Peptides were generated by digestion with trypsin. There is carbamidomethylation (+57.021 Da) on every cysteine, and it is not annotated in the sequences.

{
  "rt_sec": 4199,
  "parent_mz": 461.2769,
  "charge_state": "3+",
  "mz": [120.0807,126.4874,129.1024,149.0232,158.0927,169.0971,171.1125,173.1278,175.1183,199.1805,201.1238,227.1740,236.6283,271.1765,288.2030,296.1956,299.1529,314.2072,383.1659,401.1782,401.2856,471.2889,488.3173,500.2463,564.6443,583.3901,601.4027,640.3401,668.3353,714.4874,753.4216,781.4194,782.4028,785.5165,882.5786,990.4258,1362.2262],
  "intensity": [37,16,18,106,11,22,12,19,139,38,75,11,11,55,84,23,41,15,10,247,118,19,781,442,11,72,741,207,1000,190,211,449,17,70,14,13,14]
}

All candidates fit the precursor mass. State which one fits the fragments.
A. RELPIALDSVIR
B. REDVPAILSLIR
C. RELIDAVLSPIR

B, sequence REDVPAILSLIR.

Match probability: 0.99
Peak labels: [(158.0927, "y1-NH3"), (169.0971, "int. PA"), (173.1278, "int. LS-CO"), (175.1183, "y1"), (199.1805, "int. IL-CO"), (201.1238, "int. LS"), (227.1740, "int. IL"), (271.1765, "y2-NH3"), (288.2030, "y2"), (296.1956, "int. ILS-H2O"), (299.1529, "b5++"), (314.2072, "int. ILS"), (383.1659, "b3-H2O"), (401.1782, "b3"), (401.2856, "y3"), (471.2889, "y4-NH3"), (488.3173, "y4"), (500.2463, "b4"), (583.3901, "y5-H2O"), (601.4027, "y5"), (640.3401, "a6"), (668.3353, "b6"), (714.4874, "y6"), (753.4216, "a7"), (781.4194, "b7"), (785.5165, "y7"), (882.5786, "y8")]